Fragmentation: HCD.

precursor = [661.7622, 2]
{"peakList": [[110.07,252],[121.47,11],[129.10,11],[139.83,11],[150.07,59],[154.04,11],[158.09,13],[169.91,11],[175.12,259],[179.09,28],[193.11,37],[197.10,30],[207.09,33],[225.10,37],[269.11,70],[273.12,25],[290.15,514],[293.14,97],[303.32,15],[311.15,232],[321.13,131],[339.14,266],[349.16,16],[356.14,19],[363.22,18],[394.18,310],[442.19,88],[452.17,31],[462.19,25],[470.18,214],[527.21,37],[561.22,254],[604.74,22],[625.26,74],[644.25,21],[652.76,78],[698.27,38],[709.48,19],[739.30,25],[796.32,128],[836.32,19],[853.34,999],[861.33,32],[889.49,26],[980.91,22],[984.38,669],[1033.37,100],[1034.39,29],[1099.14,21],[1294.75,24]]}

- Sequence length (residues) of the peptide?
  Residues: 13.

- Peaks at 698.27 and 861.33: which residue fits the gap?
  Measured gap 163.06 versus residue mass 163.06: a match to tyrosine (Y).

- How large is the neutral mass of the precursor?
  Neutral mass: 1321.510 Da; formula: (m/z − 1.00728) × 2.

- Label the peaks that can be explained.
  y1 +R = 175.12 | y2 +D = 290.15 | y4 +GD = 462.19 | y5 +Y = 625.26 | y6 +N = 739.30 | y7 +G = 796.32 | y8 +G = 853.34 | y9 +M = 984.38 | y10 2+ +H = 561.22 | y11 2+ +S = 604.74 | b4 = 339.14 | b5 +M = 470.18 | b6 +G = 527.21 | b8 +GN = 698.27 | b9 +Y = 861.33 | b11 +GD = 1033.37 | y1-NH3 = 158.09 | y2-NH3 = 273.12 | y8-NH3 = 836.32 | b4-H2O = 321.13 | b5-H2O = 452.17 | a4 = 311.15 | a5 = 442.19 | prec-H2O 2+ = 652.76 | SH-CO internal = 197.10 | SH-H2O internal = 207.09 | SH internal = 225.10 | HM internal = 269.11 | SHM internal = 356.14 | imm. H = 110.07

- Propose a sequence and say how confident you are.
    GGSHMGGNYGDDR	confident